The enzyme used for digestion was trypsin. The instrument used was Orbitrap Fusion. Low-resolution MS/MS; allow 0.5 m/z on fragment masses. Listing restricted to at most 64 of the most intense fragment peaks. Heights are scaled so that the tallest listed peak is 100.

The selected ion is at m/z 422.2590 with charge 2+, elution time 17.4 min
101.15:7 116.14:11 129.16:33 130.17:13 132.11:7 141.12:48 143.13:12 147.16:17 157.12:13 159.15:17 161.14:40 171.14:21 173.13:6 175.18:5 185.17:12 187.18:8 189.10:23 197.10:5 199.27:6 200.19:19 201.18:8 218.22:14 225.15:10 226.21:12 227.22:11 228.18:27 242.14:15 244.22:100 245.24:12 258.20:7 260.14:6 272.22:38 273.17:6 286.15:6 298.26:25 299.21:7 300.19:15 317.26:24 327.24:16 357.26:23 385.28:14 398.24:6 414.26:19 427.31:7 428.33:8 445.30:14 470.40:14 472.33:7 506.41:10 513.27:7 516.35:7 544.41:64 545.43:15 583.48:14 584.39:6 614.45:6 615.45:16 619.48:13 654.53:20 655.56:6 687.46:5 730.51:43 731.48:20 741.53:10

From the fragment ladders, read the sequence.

A precursor at m/z 422.2590 with charge 2+ means a neutral mass of 842.503 Da.

y series, C-terminal end first, starting from the mass of water plus a proton (19.018):
y1 147.16: +128.14 = K/Q
y2 218.22: +71.06 = A
y3 317.26: +99.04 = V
y4 445.30: +128.04 = K/Q
y5 544.41: +99.11 = V
y6 730.51: +186.10 = W
MH+ - last y ion: 113.00 = L/I

The matching peptide is IWVQVAK; 842.501 Da is its calculated mass. The mass differences alone cannot distinguish L from I or K from Q.

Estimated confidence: 0.99
Labelled peaks: y5 (544.41), y6 (730.51), a2 (272.22), y1-H2O (129.16), y3 (317.26), y6 isotope (731.48), y2-H2O (200.19), y1 (147.16), imm. W (159.15), y5 isotope (545.43), b2 (300.19), y2 (218.22), y4 (445.30), y4-NH3 (428.33), y4-H2O (427.31)